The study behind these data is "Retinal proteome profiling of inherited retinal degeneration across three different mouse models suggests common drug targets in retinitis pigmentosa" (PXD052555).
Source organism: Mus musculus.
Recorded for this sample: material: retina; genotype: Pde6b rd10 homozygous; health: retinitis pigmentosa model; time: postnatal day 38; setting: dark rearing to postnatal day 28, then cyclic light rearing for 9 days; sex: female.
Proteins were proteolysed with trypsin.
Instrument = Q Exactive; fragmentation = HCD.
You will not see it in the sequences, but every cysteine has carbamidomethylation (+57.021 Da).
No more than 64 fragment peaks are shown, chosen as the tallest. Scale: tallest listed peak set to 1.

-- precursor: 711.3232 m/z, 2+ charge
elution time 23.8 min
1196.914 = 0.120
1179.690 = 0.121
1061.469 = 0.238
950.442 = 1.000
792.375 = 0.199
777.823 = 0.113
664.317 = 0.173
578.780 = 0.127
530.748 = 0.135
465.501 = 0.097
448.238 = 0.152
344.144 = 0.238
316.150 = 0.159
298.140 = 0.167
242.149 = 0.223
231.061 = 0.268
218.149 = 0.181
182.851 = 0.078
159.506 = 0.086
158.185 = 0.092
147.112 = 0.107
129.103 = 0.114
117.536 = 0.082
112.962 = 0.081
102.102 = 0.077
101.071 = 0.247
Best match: DDLQGTQSETEAK
Est. probability: 99%
Calculated mass: 1420.6318 Da; Precursor error: +0.0 ppm; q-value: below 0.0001; Taxon: Mus musculus; Neutral mass: 1420.632 Da; Residues whose order the peaks leave open: G5-T6, S8-E9, T10-E11
Fragment assignments:
1196.914 = 0.120 <unassigned>
1179.690 = 0.121 <unassigned>
1061.469 = 0.238 <y10-NH3>
950.442 = 1.000 <y9>
792.375 = 0.199 <y7>
777.823 = 0.113 <unassigned>
664.317 = 0.173 <y6>
578.780 = 0.127 <unassigned>
530.748 = 0.135 <y10-H2O++>
465.501 = 0.097 <unassigned>
448.238 = 0.152 <y4>
344.144 = 0.238 <b3>
316.150 = 0.159 <a3>
298.140 = 0.167 <unassigned>
242.149 = 0.223 <internal LQ>
231.061 = 0.268 <b2>
218.149 = 0.181 <y2>
182.851 = 0.078 <unassigned>
159.506 = 0.086 <unassigned>
158.185 = 0.092 <unassigned>
147.112 = 0.107 <y1>
129.103 = 0.114 <y1-H2O>
117.536 = 0.082 <unassigned>
112.962 = 0.081 <unassigned>
102.102 = 0.077 <unassigned>
101.071 = 0.247 <imm. Q>